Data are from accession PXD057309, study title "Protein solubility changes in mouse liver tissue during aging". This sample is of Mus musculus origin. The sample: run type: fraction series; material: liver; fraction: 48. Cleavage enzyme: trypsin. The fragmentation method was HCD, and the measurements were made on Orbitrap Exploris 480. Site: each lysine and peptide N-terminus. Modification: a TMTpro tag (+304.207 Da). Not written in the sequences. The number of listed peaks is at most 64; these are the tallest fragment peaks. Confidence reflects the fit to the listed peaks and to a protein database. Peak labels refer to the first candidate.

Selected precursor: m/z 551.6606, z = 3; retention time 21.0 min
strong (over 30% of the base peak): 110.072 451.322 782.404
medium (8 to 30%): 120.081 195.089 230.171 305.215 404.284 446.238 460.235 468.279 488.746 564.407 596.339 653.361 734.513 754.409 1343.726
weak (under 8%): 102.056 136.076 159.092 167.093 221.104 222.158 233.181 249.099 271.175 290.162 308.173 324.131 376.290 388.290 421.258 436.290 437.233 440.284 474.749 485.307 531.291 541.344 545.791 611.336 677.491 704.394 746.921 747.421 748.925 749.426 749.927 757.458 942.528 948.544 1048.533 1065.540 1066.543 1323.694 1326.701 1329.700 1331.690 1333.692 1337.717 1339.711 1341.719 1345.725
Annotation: 451.322 = y(1), 564.407 = y(2), 677.491 = y(3), 734.513 = y(4), 436.290 = y(5)(2+), 468.279 = b(1), 596.339 = b(2), 653.361 = b(3), 782.404 = b(4), 460.235 = b(5)(2+), 488.746 = b(6)(2+), 440.284 = a(1), 754.409 = a(4), 167.093 = internal HG-CO, 195.089 = internal HG, 308.173 = internal HGL, 324.131 = internal GEH, 421.258 = internal HGLL, 102.056 = imm(E), 110.072 = imm(H), 136.076 = imm(Y), 305.215 = tag ion
Proposed sequence: YQGEHGLLK (high)
Elemental formula: C63[13C]14H123N15[15N]4O20
Theoretical neutral mass: 1651.9543 Da
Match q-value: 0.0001
Protein match: CCA tRNA nucleotidyltransferase 1, mitochondrial (Trnt1, Q8K1J6)
Residues: 368-376
Precursor neutral mass: 1651.960 Da